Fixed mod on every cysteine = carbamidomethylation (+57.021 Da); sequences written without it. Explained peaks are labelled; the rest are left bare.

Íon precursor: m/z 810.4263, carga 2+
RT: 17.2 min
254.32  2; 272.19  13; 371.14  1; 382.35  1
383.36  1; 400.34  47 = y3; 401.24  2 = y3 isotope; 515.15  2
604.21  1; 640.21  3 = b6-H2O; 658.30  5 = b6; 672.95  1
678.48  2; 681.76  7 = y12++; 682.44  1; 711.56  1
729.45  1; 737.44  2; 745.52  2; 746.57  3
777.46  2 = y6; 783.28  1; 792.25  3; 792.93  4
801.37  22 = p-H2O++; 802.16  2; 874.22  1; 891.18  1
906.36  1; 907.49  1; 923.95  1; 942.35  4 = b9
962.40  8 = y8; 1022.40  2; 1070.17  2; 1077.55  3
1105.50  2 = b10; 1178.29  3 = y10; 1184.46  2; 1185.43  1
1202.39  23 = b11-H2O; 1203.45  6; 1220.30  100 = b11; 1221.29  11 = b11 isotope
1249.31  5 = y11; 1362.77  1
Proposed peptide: EKLATDANVYDPRK (prob. 0.99)
Chemical formula: C70H114N20O24
Calculated monoisotopic mass: 1618.8315 Da
Precursor error: +4.0 ppm
Share of listed intensity explained: 78%
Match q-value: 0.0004
Protein: Fructose-bisphosphate aldolase (C8U37_11733, A0A2T5IF45)
Protein positions: 246-259
Species: Trichococcus patagoniensis
Stretches of unproven order: E1-K2, T5-D6, A7-N8, P12-K14

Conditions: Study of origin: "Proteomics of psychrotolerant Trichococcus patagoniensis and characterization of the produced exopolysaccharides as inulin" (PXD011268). Sample source (organism): Trichococcus patagoniensis. The sample: strain: DSM 18806T; material: cells; treatment: growth at 30 °C; extract: French press lysate, in-gel tryptic digest; fraction: gel slice c. The sample was digested using trypsin. The measurements used LTQ Orbitrap as the mass spectrometer and CID for fragmentation. Expect fragment mass errors of up to 0.5 m/z.